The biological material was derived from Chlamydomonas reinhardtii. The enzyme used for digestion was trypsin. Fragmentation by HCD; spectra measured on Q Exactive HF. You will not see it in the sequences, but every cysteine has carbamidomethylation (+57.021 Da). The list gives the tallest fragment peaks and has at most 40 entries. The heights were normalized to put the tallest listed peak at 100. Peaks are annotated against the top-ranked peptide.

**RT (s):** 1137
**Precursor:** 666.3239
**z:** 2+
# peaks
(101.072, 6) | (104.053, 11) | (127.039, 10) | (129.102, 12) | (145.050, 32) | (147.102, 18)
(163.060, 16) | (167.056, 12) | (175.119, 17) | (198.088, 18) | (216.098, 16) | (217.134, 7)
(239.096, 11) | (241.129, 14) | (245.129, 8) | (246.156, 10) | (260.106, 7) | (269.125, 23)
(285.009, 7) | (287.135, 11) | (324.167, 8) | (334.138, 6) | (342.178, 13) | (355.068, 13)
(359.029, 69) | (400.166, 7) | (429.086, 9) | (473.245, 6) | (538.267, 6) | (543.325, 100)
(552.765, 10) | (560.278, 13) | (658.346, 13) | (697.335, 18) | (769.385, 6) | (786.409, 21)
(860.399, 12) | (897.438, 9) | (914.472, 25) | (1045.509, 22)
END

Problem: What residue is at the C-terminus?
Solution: Arginine [R].

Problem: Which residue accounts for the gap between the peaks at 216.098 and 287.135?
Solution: Gap 71.037: alanine (A), residue mass 71.037.

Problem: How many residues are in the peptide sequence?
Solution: Its length is 13 residues.

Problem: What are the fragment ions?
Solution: 175.119 y_1 +R | 246.156 y_2 +A | 543.325 y_5 +PSL | 658.346 y_6 +D | 786.409 y_7 +Q | 914.472 y_8 +Q | 1045.509 y_9 +M | 216.098 b_3 +GGT | 287.135 b_4 +A | 769.385 y_7-NH3 | 897.438 y_8-NH3 | 198.088 b_3-H2O | 269.125 b_4-H2O | 400.166 b_5-H2O | 260.106 int. MQ | 101.072 imm(Q) | 104.053 imm(M)

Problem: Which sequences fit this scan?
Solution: GGTAMQQDPSLAR
Conf.: almost certain
Other contenders: none found

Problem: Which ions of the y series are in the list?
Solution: y1, y2, y5, y6, y7, y8 and y9.

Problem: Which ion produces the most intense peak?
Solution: m/z 543.325 is labelled y_5, which refers to the last 5 residues (PSLAR), charge 1+.